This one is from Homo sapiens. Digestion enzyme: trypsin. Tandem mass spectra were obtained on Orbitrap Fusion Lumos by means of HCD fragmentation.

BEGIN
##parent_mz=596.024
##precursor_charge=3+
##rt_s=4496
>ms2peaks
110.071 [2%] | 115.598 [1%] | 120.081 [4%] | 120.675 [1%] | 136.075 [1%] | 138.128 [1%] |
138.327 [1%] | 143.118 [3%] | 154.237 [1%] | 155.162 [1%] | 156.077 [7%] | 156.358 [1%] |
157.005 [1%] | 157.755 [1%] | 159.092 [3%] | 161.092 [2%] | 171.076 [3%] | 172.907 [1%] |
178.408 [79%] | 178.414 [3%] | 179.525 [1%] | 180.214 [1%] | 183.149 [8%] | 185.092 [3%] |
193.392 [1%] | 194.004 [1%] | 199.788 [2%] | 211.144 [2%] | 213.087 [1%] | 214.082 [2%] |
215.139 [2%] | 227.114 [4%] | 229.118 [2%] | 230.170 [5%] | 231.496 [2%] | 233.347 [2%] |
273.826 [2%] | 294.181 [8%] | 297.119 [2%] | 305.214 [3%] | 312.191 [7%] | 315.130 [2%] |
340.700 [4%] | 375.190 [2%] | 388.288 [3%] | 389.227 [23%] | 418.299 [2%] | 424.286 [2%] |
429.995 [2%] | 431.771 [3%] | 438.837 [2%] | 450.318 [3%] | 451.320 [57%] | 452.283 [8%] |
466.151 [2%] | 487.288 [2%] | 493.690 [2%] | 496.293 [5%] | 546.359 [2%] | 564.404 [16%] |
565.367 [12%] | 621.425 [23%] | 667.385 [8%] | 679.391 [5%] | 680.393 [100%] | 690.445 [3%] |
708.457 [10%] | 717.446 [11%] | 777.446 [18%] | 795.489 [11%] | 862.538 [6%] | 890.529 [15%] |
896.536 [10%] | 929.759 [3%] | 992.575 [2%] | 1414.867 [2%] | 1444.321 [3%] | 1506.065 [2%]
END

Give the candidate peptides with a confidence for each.
[TMTpro]-FLDPITSSGIK[TMTpro]
Chance of being right: 0.99

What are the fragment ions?
- 120.081: Imm-F
- 183.149: int(PI-28)
- 185.092: int(DP-28)
- 211.144: int(PI)
- 213.087: int(DP)
- 215.139: int(IT)
- 229.118: int(LD)
- 294.181: int(PIT-18)
- 305.214: tag ion
- 312.191: int(PIT)
- 424.286: a1
- 451.320: y1
- 452.283: b1
- 564.404: y2
- 565.367: b2
- 621.425: y3
- 680.393: b3
- 690.445: y4-18
- 708.457: y4
- 777.446: b4
- 795.489: y5
- 862.538: a5
- 890.529: b5
- 896.536: y6

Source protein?
Lysophosphatidylserine lipase ABHD12 (ABHD12, Q8N2K0), residues 301 to 311.